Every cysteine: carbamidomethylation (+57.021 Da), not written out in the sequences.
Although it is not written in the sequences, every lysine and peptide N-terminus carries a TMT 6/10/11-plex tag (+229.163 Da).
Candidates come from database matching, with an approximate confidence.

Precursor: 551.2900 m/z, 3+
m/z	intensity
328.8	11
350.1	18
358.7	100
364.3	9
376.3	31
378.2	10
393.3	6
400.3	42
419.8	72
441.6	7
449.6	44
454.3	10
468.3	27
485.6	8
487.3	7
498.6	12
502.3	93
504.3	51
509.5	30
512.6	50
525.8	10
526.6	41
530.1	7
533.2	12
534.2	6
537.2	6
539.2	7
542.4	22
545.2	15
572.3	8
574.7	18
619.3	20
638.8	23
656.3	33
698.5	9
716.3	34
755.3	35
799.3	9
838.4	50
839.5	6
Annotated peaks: 328.8 b4²⁺, 358.7 y4²⁺, 376.3 y1, 378.2 b5²⁺, 400.3 y5-H3PO4²⁺, 419.8 b6-H3PO4²⁺, 449.6 y5²⁺ or y6-H3PO4²⁺, 468.3 b7-H3PO4²⁺, 487.3 y2-NH3, 498.6 y6²⁺, 504.3 y2, 525.8 b8-H3PO4²⁺, 572.3 y7²⁺, 574.7 b8²⁺, 619.3 y3, 638.8 b9²⁺, 656.3 b4, 716.3 y4, 755.3 b5, 838.4 b6-H3PO4, 839.5 b6-H3PO4 13C
Candidate: HAAFVT[+79.9663]PDQK (confident)
Formula: C66[13C]8H117N16[15N]2O22P
Monoisotopic mass: 1650.8537 Da
Mass error: -3.3 ppm
Share of listed intensity explained: 64%
Bond coverage: 7 of 9
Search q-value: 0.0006
Neutral mass: 1650.848 Da
Order not fixed by the main ion series: H1-A3

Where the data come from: Sample from Homo sapiens. Experimental condition: strain: HEK293T; material: cells; extract: phosphopeptide enrichment (Fe-NTA); fraction: 6. Peptides were generated by digestion with trypsin. MS2 spectra: CID, acquired on Orbitrap Fusion Lumos. Expect fragment mass errors of up to 0.5 m/z.